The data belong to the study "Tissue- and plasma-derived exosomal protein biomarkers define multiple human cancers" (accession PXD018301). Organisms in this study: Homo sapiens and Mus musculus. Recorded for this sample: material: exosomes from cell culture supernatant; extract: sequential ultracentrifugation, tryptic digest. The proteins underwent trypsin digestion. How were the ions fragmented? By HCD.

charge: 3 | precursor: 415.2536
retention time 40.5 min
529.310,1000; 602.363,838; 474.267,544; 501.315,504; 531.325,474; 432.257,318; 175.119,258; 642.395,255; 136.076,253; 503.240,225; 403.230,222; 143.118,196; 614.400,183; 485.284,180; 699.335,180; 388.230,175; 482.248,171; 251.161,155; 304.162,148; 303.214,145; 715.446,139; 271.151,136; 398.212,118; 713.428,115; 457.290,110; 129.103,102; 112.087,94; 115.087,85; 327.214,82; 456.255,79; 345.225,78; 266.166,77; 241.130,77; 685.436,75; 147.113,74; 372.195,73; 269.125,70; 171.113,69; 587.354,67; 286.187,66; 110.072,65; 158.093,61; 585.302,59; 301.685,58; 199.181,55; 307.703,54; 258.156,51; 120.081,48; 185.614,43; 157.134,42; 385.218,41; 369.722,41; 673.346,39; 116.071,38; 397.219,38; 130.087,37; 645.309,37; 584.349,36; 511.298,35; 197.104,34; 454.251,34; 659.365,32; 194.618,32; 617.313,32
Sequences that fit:
  TRGTLLAVERK, probability 0.99
Mods: none; Monoisotopic mass: 1242.7408 Da; Error: -1.5 ppm; Cleavages seen: 8 of 10; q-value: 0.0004; Protein match: Thrombospondin-1 (Thbs1, P35441); Protein's organism: Mus musculus; Measured neutral mass: 1242.739 Da; Stretches of unproven order: T1-R2, T4-L5
Peak labels: 112.087: Imm-R-NH3 | 129.103: y1-H2O | 130.087: y1-NH3 | 143.118: internal-AV-CO | 147.113: y1 | 158.093: b3 2+ | 171.113: internal-AV | 241.130: b2-NH3 | 258.156: b2 | 266.166: y4 2+ | 286.187: y2-NH3 | 301.685: y5 2+ | 303.214: y2 | 385.218: internal-VER | 398.212: b4-H2O | 432.257: y3 | 456.255: internal-AVER | 501.315: a5 | 511.298: b5-H2O | 529.310: b5 | 531.325: y4 | 584.349: y5-H2O | 602.363: y5 | 614.400: a6 | 642.395: b6 | 685.436: a7 | 713.428: b7 | 715.446: y6